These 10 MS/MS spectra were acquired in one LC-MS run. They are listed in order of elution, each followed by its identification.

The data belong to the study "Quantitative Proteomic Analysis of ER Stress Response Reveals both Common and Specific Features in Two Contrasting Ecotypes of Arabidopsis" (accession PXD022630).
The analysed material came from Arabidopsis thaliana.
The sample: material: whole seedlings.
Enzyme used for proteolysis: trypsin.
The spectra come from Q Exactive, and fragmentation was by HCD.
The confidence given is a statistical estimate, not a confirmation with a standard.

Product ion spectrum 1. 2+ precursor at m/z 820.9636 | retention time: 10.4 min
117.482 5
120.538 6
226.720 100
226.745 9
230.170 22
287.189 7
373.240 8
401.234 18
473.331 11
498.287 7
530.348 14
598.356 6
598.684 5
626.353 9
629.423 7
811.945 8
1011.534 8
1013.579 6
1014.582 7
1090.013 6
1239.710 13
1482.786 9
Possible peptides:
1. [+229.1629]-GNPQGPTEVGPK[+229.1629] isolated at M+2 (confident)
Modifications: a TMT 6/10/11-plex tag on the N-terminus and a TMT 6/10/11-plex tag on K12; Observed mass: 1639.913 Da (M+2 peak)
Peak assignments: whole tag at 230.170 | b1 at 287.189 | a2 at 373.240 | b2 at 401.234 | y2 at 473.331 | b3 at 498.287 | y3 at 530.348 | a4 at 598.356 | b4 at 626.353 | y4 at 629.423 | y8 at 1013.579 | y8 isotope at 1014.582

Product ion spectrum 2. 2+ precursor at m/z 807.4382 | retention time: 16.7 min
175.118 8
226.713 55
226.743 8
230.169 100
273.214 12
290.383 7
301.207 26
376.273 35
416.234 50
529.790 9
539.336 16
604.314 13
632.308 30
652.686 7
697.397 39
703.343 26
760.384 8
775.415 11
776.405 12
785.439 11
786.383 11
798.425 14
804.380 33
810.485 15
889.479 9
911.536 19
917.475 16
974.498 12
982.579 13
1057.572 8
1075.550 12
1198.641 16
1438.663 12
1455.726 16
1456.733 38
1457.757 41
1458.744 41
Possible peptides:
1. [+229.1629]-AN[+0.9840]SEATLGTYK[+229.1629] (confident)
Modifications: a TMT 6/10/11-plex tag on the N-terminus, deamidation on N2 and a TMT 6/10/11-plex tag on K11; Observed mass: 1612.862 Da
Peak assignments: whole tag at 230.169 | a1 at 273.214 | b1 at 301.207 | y1 at 376.273 | b2 at 416.234 | y2 at 539.336 | a4 at 604.314 | b4 at 632.308 | y4 at 697.397 | b5 at 703.343 | a6 at 776.405 | b6-H2O at 786.383 | precursor-H2O 2+ at 798.425 | b6 at 804.380 | y5 at 810.485 | a7 at 889.479 | y6 at 911.536 | b7 at 917.475 | b8 at 974.498 | y7 at 982.579 | b9 at 1075.550 | y9 at 1198.641

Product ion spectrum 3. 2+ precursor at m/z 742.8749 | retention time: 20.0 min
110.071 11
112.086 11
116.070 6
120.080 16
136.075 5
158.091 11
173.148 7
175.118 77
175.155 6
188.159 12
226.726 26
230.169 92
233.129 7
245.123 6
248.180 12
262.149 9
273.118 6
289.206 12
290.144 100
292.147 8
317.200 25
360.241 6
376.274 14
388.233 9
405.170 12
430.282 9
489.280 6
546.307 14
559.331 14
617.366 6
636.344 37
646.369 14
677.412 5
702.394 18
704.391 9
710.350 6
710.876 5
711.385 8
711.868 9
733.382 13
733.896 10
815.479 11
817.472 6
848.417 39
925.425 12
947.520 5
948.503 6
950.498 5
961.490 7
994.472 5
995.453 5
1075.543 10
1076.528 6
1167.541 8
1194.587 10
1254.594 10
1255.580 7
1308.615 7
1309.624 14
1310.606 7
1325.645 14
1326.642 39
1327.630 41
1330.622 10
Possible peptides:
1. [+229.1629]-SLESSDLNFSR isolated at M+1 (probable)
Modifications: a TMT 6/10/11-plex tag on the N-terminus; Observed mass: 1483.735 Da (M+1 peak)
Peak assignments: imm. R-NH3 at 112.086 | imm. F at 120.080 | y1-NH3 at 158.091 | y1 at 175.118 | whole tag at 230.169 | y2-NH3 at 245.123 | y2 at 262.149 | a1 at 289.206 | b1 at 317.200 | b2 at 430.282 | b3 at 559.331 | y5 at 636.344 | b4 at 646.369 | b5 at 733.382 | b6 at 848.417 | y8 at 925.425 | b7 at 961.490 | b8 at 1075.543 | y10 at 1167.541 | b10 at 1309.624 | b10 isotope at 1310.606

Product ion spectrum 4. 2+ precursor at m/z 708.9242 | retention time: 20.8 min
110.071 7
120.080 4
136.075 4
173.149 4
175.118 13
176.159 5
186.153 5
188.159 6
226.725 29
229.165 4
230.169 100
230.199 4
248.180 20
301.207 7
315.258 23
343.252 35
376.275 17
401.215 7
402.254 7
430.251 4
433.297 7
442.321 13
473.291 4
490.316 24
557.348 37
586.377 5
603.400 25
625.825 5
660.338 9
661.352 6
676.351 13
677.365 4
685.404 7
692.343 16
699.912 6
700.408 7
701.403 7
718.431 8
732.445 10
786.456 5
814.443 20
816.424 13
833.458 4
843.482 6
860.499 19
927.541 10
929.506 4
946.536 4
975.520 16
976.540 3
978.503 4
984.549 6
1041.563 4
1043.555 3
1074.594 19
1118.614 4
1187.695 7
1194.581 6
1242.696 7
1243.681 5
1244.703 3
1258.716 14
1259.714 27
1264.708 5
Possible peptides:
1. [+229.1629]-IVN[+0.9840]QELGGK[+229.1629] (confident)
Modifications: a TMT 6/10/11-plex tag on the N-terminus, deamidation on N3 and a TMT 6/10/11-plex tag on K9; Observed mass: 1415.834 Da
Peak assignments: whole tag at 230.169 | a1 at 315.258 | b1 at 343.252 | y1 at 376.275 | y2 at 433.297 | b2 at 442.321 | y3-NH3 at 473.291 | y3 at 490.316 | b3 at 557.348 | y4-NH3 at 586.377 | y4 at 603.400 | b4 at 685.404 | precursor-H2O 2+ at 699.912 | precursor-NH3 2+ at 700.408 | y5 at 732.445 | a5 at 786.456 | b5 at 814.443 | y6-NH3 at 843.482 | y6 at 860.499 | b6 at 927.541 | y7 at 975.520 | y7 isotope at 976.540 | b7 at 984.549 | b8 at 1041.563 | y8 at 1074.594

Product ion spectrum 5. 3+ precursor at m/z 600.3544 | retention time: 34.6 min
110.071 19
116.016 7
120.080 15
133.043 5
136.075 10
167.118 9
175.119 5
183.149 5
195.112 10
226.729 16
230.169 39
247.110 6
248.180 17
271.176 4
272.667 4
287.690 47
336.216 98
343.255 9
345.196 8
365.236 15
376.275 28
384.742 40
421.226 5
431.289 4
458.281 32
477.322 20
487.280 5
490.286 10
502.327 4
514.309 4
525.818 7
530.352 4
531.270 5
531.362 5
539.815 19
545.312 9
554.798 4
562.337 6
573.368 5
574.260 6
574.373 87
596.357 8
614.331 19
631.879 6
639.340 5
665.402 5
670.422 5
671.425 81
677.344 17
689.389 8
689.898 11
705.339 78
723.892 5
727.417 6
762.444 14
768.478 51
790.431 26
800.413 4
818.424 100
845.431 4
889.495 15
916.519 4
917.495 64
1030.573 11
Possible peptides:
1. [+229.1629]-LDSC[+57.0215]LVIPPPTK[+229.1629] isolated at M+1 (confident)
Modifications: a TMT 6/10/11-plex tag on the N-terminus, carbamidomethylation on C4 and a TMT 6/10/11-plex tag on K12; Organism: Arabidopsis thaliana; Observed mass: 1798.041 Da (M+1 peak)
Peak assignments: imm. C(cam) at 133.043 | internal PP-CO at 167.118 | internal PP at 195.112 | whole tag at 230.169 | y3 2+ at 287.690 | y4 2+ at 336.216 | b1 at 343.255 | y1 at 376.275 | y5 2+ at 384.742 | b2 at 458.281 | y2 at 477.322 | b3 at 545.312 | y3 at 574.373 | y4 at 671.425 | a4 at 677.344 | b4 at 705.339 | y5 at 768.478 | a5 at 790.431 | b5-H2O at 800.413 | b5 at 818.424 | a6 at 889.495 | b6 at 917.495 | b7 at 1030.573

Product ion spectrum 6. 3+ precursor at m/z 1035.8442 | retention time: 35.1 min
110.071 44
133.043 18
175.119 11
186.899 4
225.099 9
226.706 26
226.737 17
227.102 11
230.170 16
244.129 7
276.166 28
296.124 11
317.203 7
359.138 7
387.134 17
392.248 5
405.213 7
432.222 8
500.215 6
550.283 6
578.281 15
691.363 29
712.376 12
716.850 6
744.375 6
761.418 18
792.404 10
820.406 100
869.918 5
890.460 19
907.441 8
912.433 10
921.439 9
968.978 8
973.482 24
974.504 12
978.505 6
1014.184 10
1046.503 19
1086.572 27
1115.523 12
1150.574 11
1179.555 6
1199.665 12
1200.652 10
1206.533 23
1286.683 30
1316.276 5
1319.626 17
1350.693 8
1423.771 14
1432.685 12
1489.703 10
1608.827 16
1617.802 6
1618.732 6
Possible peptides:
1. [+229.1629]-SC[+57.0215]TIEPEC[+57.0215]IIGQHSILM[+15.9949]EGSLVETR isolated at M+1 (confident)
Modifications: a TMT 6/10/11-plex tag on the N-terminus, carbamidomethylation on C2, carbamidomethylation on C8 and oxidation on M17; Observed mass: 3104.511 Da (M+1 peak)
Peak assignments: imm. H at 110.071 | imm. C(cam) at 133.043 | y1 at 175.119 | internal HS at 225.099 | internal EP at 227.102 | whole tag at 230.170 | y4-NH3 2+ at 244.129 | y2 at 276.166 | b1 at 317.203 | internal PEC[+57.0215] at 387.134 | y3 at 405.213 | internal PEC[+57.0215]I at 500.215 | a3 at 550.283 | b3 at 578.281 | b4 at 691.363 | y13-CH4SO 2+ at 712.376 | y13 2+ at 744.375 | y7 at 761.418 | a5 at 792.404 | b5 at 820.406 | y8 at 890.460 | b14-H2O 2+ at 912.433 | b14 2+ at 921.439 | b15-H2O 2+ at 968.978 | y9-CH4SO at 973.482 | precursor-CH4SO 3+ at 1014.184 | b7 at 1046.503 | y10-CH4SO at 1086.572 | y10 at 1150.574 | y11-CH4SO at 1199.665 | y11-CH4SO isotope at 1200.652 | b8 at 1206.533 | y12-CH4SO at 1286.683 | b9 at 1319.626 | y12 at 1350.693 | y13-CH4SO at 1423.771 | b10 at 1432.685 | b11 at 1489.703 | y15-CH4SO at 1608.827 | b12 at 1617.802

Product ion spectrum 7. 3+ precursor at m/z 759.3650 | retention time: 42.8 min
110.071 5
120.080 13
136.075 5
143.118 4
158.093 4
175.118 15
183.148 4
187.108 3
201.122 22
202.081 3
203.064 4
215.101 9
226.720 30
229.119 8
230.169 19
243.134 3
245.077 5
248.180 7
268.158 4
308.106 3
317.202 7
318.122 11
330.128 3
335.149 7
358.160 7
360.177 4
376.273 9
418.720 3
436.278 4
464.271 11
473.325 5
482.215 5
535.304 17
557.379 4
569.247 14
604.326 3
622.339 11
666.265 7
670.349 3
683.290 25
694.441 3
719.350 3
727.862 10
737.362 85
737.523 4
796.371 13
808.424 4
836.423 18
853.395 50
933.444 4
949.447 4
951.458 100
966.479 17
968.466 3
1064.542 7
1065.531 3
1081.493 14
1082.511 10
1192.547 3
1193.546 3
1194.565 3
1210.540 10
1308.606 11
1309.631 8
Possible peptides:
1. [+229.1629]-SFASDVDIEDLGLNSFC[+57.0215]R isolated at M+2 (confident)
Modifications: a TMT 6/10/11-plex tag on the N-terminus and carbamidomethylation on C17; Observed mass: 2275.073 Da (M+2 peak)
Peak assignments: imm. F at 120.080 | y1-NH3 at 158.093 | y1 at 175.118 | internal DV-CO at 187.108 | internal DI-CO at 201.122 | internal NS at 202.081 | internal SD at 203.064 | internal DV at 215.101 | internal DI at 229.119 | whole tag at 230.169 | internal IE at 243.134 | internal ED at 245.077 | internal FC[+57.0215] at 308.106 | b1 at 317.202 | y2-NH3 at 318.122 | internal DVD at 330.128 | y2 at 335.149 | internal DIE at 358.160 | a2 at 436.278 | b2 at 464.271 | y3 at 482.215 | b3 at 535.304 | y4 at 569.247 | b4-H2O at 604.326 | b4 at 622.339 | y5-NH3 at 666.265 | y5 at 683.290 | b5-H2O at 719.350 | b5 at 737.362 | y6 at 796.371 | b6 at 836.423 | y7 at 853.395 | b7-H2O at 933.444 | y8-NH3 at 949.447 | b7 at 951.458 | y8 at 966.479 | b8 at 1064.542 | b8 isotope at 1065.531 | y9 at 1081.493 | y9 isotope at 1082.511 | y10-H2O at 1192.547 | y10-H2O isotope at 1193.546 | y10-H2O 2nd isotope at 1194.565 | y10 at 1210.540 | b10 at 1308.606 | b10 isotope at 1309.631

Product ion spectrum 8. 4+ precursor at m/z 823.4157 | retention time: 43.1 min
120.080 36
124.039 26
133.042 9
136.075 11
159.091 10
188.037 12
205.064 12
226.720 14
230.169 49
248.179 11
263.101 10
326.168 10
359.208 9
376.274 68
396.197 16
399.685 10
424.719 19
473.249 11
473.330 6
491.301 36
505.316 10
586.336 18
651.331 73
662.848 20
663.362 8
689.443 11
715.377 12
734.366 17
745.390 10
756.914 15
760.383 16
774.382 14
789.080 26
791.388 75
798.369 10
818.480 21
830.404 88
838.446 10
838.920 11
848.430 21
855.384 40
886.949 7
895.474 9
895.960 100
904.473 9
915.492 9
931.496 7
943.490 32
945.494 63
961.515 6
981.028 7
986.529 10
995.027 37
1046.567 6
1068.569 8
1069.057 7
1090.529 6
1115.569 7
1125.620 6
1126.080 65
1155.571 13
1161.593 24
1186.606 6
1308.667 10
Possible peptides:
1. [+229.1629]-ENIEDLPDK[+229.1629]YDVVFDAIGM[+15.9949]C[+57.0215]DK[+229.1629] isolated at M+1 (confident)
Modifications: a TMT 6/10/11-plex tag on the N-terminus, a TMT 6/10/11-plex tag on K9, oxidation on M19, carbamidomethylation on C20 and a TMT 6/10/11-plex tag on K22; Observed mass: 3289.634 Da (M+1 peak)
Peak assignments: imm. F at 120.080 | imm. C(cam) at 133.042 | imm. Y at 136.075 | internal GM[+15.9949] at 205.064 | whole tag at 230.169 | internal FD at 263.101 | y3 2+ at 326.168 | b1 at 359.208 | y1 at 376.274 | y4 2+ at 399.685 | b2 at 473.249 | y2 at 491.301 | b3 at 586.336 | y3 at 651.331 | b4 at 715.377 | y4-CH4SO at 734.366 | b9 2+ at 756.914 | y5-CH4SO at 791.388 | y4 at 798.369 | b5 at 830.404 | b10 2+ at 838.446 | internal PDK[+229.1629]YD at 848.430 | y5 at 855.384 | b11-H2O 2+ at 886.949 | b11 2+ at 895.960 | y6-CH4SO at 904.473 | a6 at 915.492 | b6 at 943.490 | b12 2+ at 945.494 | b13 2+ at 995.027 | b14 2+ at 1068.569 | b14 2+ isotope at 1069.057 | y8-CH4SO at 1090.529 | b15 2+ at 1126.080 | b8 at 1155.571 | b16 2+ at 1161.593

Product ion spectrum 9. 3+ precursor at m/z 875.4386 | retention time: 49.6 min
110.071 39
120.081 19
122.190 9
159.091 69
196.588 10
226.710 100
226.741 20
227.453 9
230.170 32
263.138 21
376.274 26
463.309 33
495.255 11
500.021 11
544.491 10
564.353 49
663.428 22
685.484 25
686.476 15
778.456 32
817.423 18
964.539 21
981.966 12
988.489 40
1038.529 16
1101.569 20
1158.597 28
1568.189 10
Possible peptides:
1. [+229.1629]-LLMDDNGLGWDEAWDVTSK[+229.1629] isolated at M+1 (confident)
Modifications: a TMT 6/10/11-plex tag on the N-terminus and a TMT 6/10/11-plex tag on K19; Observed mass: 2623.294 Da (M+1 peak)
Peak assignments: imm. W at 159.091 | whole tag at 230.170 | y1 at 376.274 | y2 at 463.309 | y3 at 564.353 | y4 at 663.428 | y5 at 778.456 | b5 at 817.423 | y6 at 964.539 | b7 at 988.489 | b8 at 1101.569 | b9 at 1158.597

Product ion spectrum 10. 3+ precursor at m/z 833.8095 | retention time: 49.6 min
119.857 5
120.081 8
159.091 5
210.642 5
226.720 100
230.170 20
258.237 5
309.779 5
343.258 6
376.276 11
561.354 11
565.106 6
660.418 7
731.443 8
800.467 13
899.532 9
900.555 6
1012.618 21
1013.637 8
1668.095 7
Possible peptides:
1. [+229.1629]-LSQIEVIPN[+0.9840]C[+57.0215]SILAAVGQK[+229.1629] (probable)
Modifications: a TMT 6/10/11-plex tag on the N-terminus, deamidation on N9, carbamidomethylation on C10 and a TMT 6/10/11-plex tag on K19; Observed mass: 2498.407 Da
Peak assignments: whole tag at 230.170 | b1 at 343.258 | y1 at 376.276 | y3 at 561.354 | y4 at 660.418 | y5 at 731.443 | b5 at 800.467 | b6 at 899.532 | b7 at 1012.618 | b7 isotope at 1013.637